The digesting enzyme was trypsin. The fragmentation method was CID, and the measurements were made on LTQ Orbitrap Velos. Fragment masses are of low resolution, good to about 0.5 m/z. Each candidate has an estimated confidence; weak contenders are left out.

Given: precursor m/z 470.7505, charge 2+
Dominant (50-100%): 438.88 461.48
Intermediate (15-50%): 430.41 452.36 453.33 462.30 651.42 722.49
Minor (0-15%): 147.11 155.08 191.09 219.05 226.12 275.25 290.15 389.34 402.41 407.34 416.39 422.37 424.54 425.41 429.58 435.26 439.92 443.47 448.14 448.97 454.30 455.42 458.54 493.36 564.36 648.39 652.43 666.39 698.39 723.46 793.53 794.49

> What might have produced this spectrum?
M[Oxidation]AASAAFKK
Reliability: 0.99

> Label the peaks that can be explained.
y1	147.11
y2	275.25
y3	422.37
y4	493.36
y5	564.36
y6	651.42
y7	722.49
y8	793.53
b2	219.05
b3	290.15
b5	448.14
b7	666.39
b7-H2O	648.39
a2	191.09
precursor-H2O^2	461.48
y6 13C	652.43
y7 13C	723.46

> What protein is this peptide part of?
Elongation factor G (EF-G) (fusA1, Q18CA6), residues 531 to 539.

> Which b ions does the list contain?
b2, b3, b5 and b7.